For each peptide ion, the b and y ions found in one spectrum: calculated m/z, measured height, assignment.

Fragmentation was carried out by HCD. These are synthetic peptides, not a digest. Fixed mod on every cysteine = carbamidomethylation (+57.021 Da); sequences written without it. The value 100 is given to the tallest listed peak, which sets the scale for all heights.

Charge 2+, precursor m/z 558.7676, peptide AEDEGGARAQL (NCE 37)
(132.10,6%) = y1; (201.09,45%) = b2; (260.16,2%) = y2; (316.11,25%) = b3; (331.20,1%) = y3
(445.16,1%) = b4; (487.30,8%) = y4; (523.25,1%) = y10(2+); (558.34,8%) = y5; (615.36,24%) = y6
(672.38,100%) = y7; (786.34,8%) = b8; (801.42,45%) = y8; (857.37,3%) = b9; (916.45,79%) = y9
(985.43,3%) = b10; (1045.49,3%) = y10

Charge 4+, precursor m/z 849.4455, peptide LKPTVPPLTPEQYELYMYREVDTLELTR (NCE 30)
(175.12,20%) = y1; (270.18,5%) = b5(2+); (367.23,4%) = b7(2+); (389.25,13%) = y3; (440.29,4%) = b4
(474.30,3%) = b9(2+); (518.29,4%) = y4; (539.36,3%) = b5; (697.87,8%) = y11(2+); (732.43,44%) = y6
(733.46,25%) = b7; (763.39,13%) = y12(2+); (816.73,35%) = y19(3+); (844.92,31%) = y13(2+); (847.45,8%) = y7
(901.46,31%) = y14(2+); (946.52,3%) = y8; (947.59,32%) = b9; (965.98,27%) = y15(2+); (1047.51,41%) = y16(2+)
(1075.56,6%) = y9; (1111.54,31%) = y17(2+); (1176.06,25%) = y18(2+); (1224.59,100%) = y19(2+)

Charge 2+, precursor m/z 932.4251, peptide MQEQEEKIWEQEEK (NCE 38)
(147.11,33%) = y1; (260.11,100%) = b2; (276.16,35%) = y2; (389.15,42%) = b3; (405.20,17%) = y3
(517.21,14%) = b4; (533.26,31%) = y4; (646.25,12%) = b5; (662.30,42%) = y5; (775.29,9%) = b6
(802.88,2%) = y12(2+); (848.38,75%) = y6; (903.39,3%) = b7; (961.46,35%) = y7; (1016.47,15%) = b8
(1089.56,16%) = y8; (1202.55,3%) = b9; (1218.60,13%) = y9; (1347.64,11%) = y10; (1459.65,3%) = b11
(1604.74,2%) = y12

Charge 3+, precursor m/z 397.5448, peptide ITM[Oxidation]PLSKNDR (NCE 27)
(175.12,14%) = y1; (215.14,6%) = b2; (266.65,1%) = y4(2+); (290.15,1%) = y2; (310.16,2%) = y5(2+)
(366.70,4%) = y6(2+); (394.22,1%) = b7(2+); (404.19,8%) = y3; (415.23,86%) = y7(2+); (459.23,3%) = b4
(488.75,34%) = y8(2+); (532.28,6%) = y4; (539.27,77%) = y9(2+); (619.32,29%) = y5; (732.40,9%) = y6
(829.45,100%) = y7

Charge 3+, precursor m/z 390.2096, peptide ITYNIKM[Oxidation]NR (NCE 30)
(175.12,23%) = y1; (215.14,16%) = b2; (282.65,9%) = y4(2+); (289.16,18%) = y2; (339.19,20%) = y5(2+)
(396.21,63%) = y6(2+); (436.20,39%) = y3; (477.74,69%) = y7(2+); (492.25,6%) = b4; (528.27,87%) = y8(2+)
(564.29,100%) = y4; (677.38,50%) = y5; (791.42,79%) = y6; (954.48,2%) = y7

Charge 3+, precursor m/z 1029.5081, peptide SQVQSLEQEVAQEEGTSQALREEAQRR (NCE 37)
(175.12,52%) = y1; (216.10,100%) = b2; (265.66,1%) = y4(2+); (315.17,29%) = b3; (330.18,2%) = y5(2+)
(331.22,1%) = y2; (394.70,1%) = y6(2+); (443.22,4%) = b4; (530.26,3%) = b5; (530.32,3%) = y4
(643.34,2%) = b6; (659.36,2%) = y5; (672.36,2%) = y11(2+); (722.88,1%) = y12(2+); (751.40,6%) = y13(2+)
(772.38,2%) = b7; (788.40,2%) = y6; (815.92,5%) = y14(2+); (880.44,3%) = y15(2+); (944.47,4%) = y16(2+)
(979.99,8%) = y17(2+); (1029.52,12%) = y18(2+); (1094.04,3%) = y19(2+); (1128.55,4%) = b10; (1150.06,9%) = b21(2+)
(1214.58,10%) = b22(2+); (1222.59,6%) = y21(2+); (1279.10,3%) = b23(2+); (1279.13,3%) = y22(2+); (1314.62,10%) = b24(2+)
(1322.65,6%) = y23(2+); (1327.65,1%) = b12; (1378.65,8%) = b25(2+); (1386.68,2%) = y24(2+); (1743.80,1%) = b16

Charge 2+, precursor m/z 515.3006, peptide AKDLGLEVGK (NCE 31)
(147.11,19%) = y1; (200.14,34%) = b2; (204.13,31%) = y2; (303.20,17%) = y3; (315.17,19%) = b3
(428.25,7%) = b4; (432.25,8%) = y4; (479.78,40%) = y9(2+); (602.35,35%) = y6; (715.43,26%) = y7
(727.40,7%) = b7; (826.47,10%) = b8; (830.46,100%) = y8

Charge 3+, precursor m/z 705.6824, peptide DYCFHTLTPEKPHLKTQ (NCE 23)
(147.08,100%) = y1; (248.12,34%) = y2; (279.10,12%) = b2; (313.68,4%) = y5(2+); (362.21,73%) = y6(2+)
(376.22,16%) = y3; (426.26,31%) = y7(2+); (439.13,33%) = b3; (489.30,7%) = y4; (539.31,66%) = y9(2+)
(589.83,25%) = y10(2+); (626.36,7%) = y5; (646.37,21%) = y11(2+); (723.26,21%) = b5; (723.41,95%) = y6
(765.43,66%) = y13(2+); (813.87,7%) = b13(2+); (824.30,9%) = b6; (838.96,36%) = y14(2+); (870.41,13%) = b14(2+)
(918.97,24%) = y15(2+); (934.46,35%) = b15(2+); (984.99,29%) = b16(2+); (1038.43,38%) = b8; (1077.61,13%) = y9
(1264.53,19%) = b10

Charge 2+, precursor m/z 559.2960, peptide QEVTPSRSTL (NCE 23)
(132.10,3%) = y1; (233.15,1%) = y2; (258.11,18%) = b2; (320.18,1%) = y3; (330.69,17%) = y6(2+)
(357.18,11%) = b3; (381.21,13%) = y7(2+); (430.75,2%) = y8(2+); (458.22,8%) = b4; (476.28,1%) = y4
(493.75,4%) = b9(2+); (563.31,3%) = y5; (660.37,100%) = y6; (761.42,35%) = y7; (798.41,1%) = b7
(860.48,29%) = y8; (986.49,1%) = b9; (989.53,2%) = y9

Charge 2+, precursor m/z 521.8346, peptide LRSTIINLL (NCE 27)
(132.10,10%) = y1; (245.19,17%) = y2; (270.19,1%) = b2; (286.18,1%) = b5(2+); (342.72,3%) = b6(2+)
(359.23,3%) = y3; (399.75,19%) = b7(2+); (456.29,13%) = b8(2+); (458.27,2%) = b4; (472.31,1%) = y4
(571.36,26%) = b5; (684.44,31%) = b6; (798.48,100%) = b7; (911.57,22%) = b8

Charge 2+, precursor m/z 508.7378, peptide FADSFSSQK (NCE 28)
(147.11,5%) = y1; (219.11,50%) = b2; (275.17,2%) = y2; (334.14,13%) = b3; (362.20,5%) = y3
(399.69,2%) = y7(2+); (421.17,4%) = b4; (435.20,1%) = y8(2+); (449.24,14%) = y4; (596.30,14%) = y5
(683.34,24%) = y6; (798.36,100%) = y7; (869.40,35%) = y8

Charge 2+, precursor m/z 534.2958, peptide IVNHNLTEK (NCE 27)
(147.11,20%) = y1; (213.16,38%) = b2; (276.16,10%) = y2; (327.20,8%) = b3; (371.20,6%) = y6(2+)
(377.20,10%) = y3; (396.72,1%) = b7(2+); (428.22,100%) = y7(2+); (461.24,1%) = b8(2+); (464.26,6%) = b4
(477.75,72%) = y8(2+); (490.29,5%) = y4; (578.30,7%) = b5; (604.33,21%) = y5; (691.39,9%) = b6
(741.39,27%) = y6; (792.44,7%) = b7; (855.43,98%) = y7; (921.48,13%) = b8; (954.50,11%) = y8

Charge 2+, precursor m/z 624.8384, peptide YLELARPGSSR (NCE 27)
(175.12,46%) = y1; (277.15,67%) = b2; (365.70,7%) = y7(2+); (406.20,40%) = b3; (406.20,40%) = y4
(422.24,100%) = b7(2+); (422.24,100%) = y8(2+); (503.26,94%) = y5; (543.31,28%) = y10(2+); (730.40,6%) = y7
(746.42,37%) = b6; (1074.56,28%) = b10